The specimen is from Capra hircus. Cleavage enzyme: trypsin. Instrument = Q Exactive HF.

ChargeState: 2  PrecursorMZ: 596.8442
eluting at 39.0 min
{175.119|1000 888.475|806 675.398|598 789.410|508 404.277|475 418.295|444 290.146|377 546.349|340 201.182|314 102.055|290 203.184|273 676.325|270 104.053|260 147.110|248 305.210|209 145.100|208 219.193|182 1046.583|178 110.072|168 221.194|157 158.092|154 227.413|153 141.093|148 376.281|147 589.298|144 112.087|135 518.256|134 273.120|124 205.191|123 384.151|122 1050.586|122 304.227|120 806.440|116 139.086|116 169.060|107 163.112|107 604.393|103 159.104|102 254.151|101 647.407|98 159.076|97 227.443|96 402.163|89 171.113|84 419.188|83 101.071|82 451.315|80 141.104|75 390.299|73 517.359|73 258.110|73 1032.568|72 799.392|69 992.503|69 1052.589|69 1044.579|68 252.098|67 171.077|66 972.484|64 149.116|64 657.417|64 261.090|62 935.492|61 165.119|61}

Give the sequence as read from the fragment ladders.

For precursor m/z 596.8442 and charge 2+: neutral mass 1191.674 Da.

Stepping through the y ions from the C-terminus, beginning from water plus a proton (19.018):
y1 175.119: +156.101 = R
y2 290.146: +115.027 = D
y3 419.188: +129.042 = E
y4 518.256: +99.068 = V
y5 589.298: +71.042 = A
y6 676.325: +87.027 = S
y7 789.410: +113.085 = L/I
The last y ion falls 403.27 short of MH+, which corresponds to V with the terminal +304.21

b-ion series, N-terminus onward, starting at 1.007 (a proton):
b1 404.277: +403.270 = V with the terminal +304.21
b2 517.359: +113.082 = L/I
b3 604.393: +87.034 = S

Assigned peptide (itraq8)-VLSAVEDR, theoretical mass 1191.677 Da. The mass differences alone cannot distinguish L from I.

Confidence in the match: confident
Marked peaks: immonium E 102.055; immonium R-NH3 112.087; y1-NH3+ 158.092; y1+ 175.119; y2-NH3+ 273.120; y2+ 290.146; intact tag 305.210; a1+ 376.281; y3-NH3+ 402.163; b1+ 404.277; y3+ 419.188; b2+ 517.359; y4+ 518.256; y5+ 589.298; b3+ 604.393; b4-H2O+ 657.417; y6+ 676.325; y7+ 789.410